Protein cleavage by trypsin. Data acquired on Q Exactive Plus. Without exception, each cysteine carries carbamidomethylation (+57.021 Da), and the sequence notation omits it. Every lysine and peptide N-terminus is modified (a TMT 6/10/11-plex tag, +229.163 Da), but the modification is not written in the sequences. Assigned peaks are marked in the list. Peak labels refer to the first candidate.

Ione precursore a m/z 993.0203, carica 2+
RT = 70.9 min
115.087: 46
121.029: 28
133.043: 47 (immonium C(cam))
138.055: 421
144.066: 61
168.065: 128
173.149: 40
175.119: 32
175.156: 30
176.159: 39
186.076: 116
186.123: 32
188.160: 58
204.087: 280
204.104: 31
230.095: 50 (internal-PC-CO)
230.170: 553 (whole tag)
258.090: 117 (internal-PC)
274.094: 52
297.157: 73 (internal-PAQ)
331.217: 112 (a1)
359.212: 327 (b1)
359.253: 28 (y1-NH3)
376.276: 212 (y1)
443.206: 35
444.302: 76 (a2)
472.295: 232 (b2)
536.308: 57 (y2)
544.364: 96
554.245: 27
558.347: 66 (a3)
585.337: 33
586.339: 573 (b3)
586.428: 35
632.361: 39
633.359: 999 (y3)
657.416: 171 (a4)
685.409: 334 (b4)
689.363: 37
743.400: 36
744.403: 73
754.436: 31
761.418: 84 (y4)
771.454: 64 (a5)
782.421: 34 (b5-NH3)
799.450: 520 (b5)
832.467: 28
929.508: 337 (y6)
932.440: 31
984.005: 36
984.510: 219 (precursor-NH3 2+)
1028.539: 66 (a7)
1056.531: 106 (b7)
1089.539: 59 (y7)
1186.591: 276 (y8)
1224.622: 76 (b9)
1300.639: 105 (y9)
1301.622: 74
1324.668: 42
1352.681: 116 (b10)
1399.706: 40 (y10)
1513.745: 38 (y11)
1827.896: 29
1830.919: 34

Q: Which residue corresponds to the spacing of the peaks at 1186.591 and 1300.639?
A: The gap equals 114.048 and corresponds to asparagine (N), which has a residue mass of 114.043.

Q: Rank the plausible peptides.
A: ELNVNPCPAQPCK (99%)

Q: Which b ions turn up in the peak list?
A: b1, b2, b3, b4, b5, b7, b9 and b10.

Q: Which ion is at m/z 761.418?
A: For m/z 761.418, the assignment is y4: the last 4 residues (QPCK), charge 1+.

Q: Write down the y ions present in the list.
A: y1, y2, y3, y4, y6, y7, y8, y9, y10 and y11.

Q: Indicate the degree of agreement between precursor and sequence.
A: With a calculated m/z of 993.0211, the error comes to -0.8 ppm.